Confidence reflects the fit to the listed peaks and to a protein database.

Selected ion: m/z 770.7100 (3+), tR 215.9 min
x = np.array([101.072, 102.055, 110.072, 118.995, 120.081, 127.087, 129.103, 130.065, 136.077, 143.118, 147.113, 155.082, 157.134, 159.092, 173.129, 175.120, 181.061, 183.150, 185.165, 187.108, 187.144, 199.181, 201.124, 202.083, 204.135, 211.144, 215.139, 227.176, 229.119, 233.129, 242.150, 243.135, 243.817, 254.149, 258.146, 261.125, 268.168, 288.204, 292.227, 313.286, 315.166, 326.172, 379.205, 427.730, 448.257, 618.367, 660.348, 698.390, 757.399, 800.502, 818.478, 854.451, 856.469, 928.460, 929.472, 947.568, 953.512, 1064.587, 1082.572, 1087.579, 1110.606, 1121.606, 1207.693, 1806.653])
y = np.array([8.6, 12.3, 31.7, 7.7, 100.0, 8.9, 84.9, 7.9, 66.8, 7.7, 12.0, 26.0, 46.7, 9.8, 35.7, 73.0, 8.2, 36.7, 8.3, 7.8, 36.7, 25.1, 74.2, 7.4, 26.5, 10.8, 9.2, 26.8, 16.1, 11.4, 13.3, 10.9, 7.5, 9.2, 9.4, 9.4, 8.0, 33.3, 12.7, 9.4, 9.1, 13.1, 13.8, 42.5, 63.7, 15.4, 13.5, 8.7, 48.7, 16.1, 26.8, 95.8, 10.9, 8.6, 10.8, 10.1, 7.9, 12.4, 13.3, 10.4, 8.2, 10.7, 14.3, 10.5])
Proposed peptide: DLSNIN(deam)C(cam)EELGPLPPGWEIR
Probability: 45%
Other contenders: DLSN(deam)INC(cam)EELGPLPPGWEIR 30%; DLSNINC(cam)EELGPLPPGWEIR isolated at M+1 15%
From protein: E3 ubiquitin-protein ligase SMURF2 (SMURF2, Q9HAU4)
Precursor neutral mass: 2309.108 Da
Peak labels (first sequence): 102.055: imm. E | 159.092: imm. W | 175.120: y1 | 201.124: a2 | 229.119: b2 | 268.168: LGP internal | 288.204: y2 | 315.166: LSN internal | 379.205: y6 2+ | 427.730: y7 2+ | 660.348: y5 | 757.399: y6 | 854.451: y7 | 1064.587: y9 | 1121.606: y10

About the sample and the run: Sample species: Homo sapiens. Conditions of this sample: strain: primary human umbilical vein endothelial cells (HUVEC); material: cells; extract: nuclear protein fraction; treatment: untreated control; method: Q Exactive, data-dependent label-free. Enzymatic digestion was performed using trypsin. Precursor fragmentation: HCD.